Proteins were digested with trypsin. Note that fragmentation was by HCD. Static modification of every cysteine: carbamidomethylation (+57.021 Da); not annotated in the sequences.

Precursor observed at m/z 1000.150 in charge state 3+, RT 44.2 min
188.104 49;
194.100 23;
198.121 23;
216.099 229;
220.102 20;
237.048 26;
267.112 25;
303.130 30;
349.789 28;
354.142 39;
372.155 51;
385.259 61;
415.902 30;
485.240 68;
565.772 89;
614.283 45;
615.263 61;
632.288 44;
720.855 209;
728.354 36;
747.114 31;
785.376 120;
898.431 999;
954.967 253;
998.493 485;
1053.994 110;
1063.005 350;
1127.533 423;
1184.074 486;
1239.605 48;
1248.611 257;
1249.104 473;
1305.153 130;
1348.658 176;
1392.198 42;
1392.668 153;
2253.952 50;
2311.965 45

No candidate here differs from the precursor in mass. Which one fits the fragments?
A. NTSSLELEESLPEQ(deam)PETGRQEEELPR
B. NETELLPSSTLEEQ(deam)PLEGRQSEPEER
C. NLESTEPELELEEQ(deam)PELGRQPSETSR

A, peptide NTSSLELEESLPEQ(deam)PETGRQEEELPR.

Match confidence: fairly high
Alternatives: NTSSLELEESLPEQPETGRQ(deam)EEELPR (very low)
Ions assigned, assuming the first: a2 188.104 | b2 216.099 | b3 303.130 | b4-H2O 372.155 | y3 385.259 | b5-H2O 485.240 | b6-H2O 614.283 | b6-NH3 615.263 | b6 632.288 | y12++ 720.855 | b7-NH3 728.354 | y13++ 785.376 | y15++ 898.431 | y16++ 954.967 | y17++ 998.493 | y18-H2O++ 1053.994 | y18++ 1063.005 | y19++ 1127.533 | y20++ 1184.074 | y21-H2O++ 1239.605 | y21++ 1248.611 | y21++ isotope 1249.104 | y22++ 1305.153 | y23++ 1348.658